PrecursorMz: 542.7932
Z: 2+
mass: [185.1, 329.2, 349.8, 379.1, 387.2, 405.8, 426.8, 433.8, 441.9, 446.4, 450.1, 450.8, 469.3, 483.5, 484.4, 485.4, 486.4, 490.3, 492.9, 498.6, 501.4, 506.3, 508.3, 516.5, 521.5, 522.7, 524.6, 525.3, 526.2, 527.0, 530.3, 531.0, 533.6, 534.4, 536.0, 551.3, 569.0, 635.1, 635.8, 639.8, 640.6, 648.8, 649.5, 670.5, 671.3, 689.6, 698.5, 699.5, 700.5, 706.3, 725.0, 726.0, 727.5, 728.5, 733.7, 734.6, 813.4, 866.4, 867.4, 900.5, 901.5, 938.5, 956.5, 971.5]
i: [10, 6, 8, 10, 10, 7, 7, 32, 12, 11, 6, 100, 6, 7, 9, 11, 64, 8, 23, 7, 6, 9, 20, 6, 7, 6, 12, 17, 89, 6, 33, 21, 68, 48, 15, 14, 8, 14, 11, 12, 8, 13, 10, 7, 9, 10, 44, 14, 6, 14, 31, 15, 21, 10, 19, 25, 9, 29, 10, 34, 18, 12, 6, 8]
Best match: IASDFTFRK (confidence 99%)
Modifications: none | Formula: C50H77N13O14 | Mass error: +0.5 ppm | Matched intensity: 36% | Backbone bonds with an ion: 6 of 8
Fragment ions:
551.3 y_4
698.5 y_5 +F
349.8 y_5(2+)
813.4 y_6 +D
900.5 y_7 +S
450.8 y_7(2+)
971.5 y_8 +A
486.4 y_8(2+)
185.1 b_2 +IA
387.2 b_4 +SD
938.5 b_8
506.3 a_5
533.6 parent-H2O(2+)
699.5 y_5 isotope
901.5 y_7 isotope

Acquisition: Material from Chlamydomonas reinhardtii was analysed. Enzymatic digestion was performed using trypsin. Expect fragment mass errors of up to 0.5 m/z.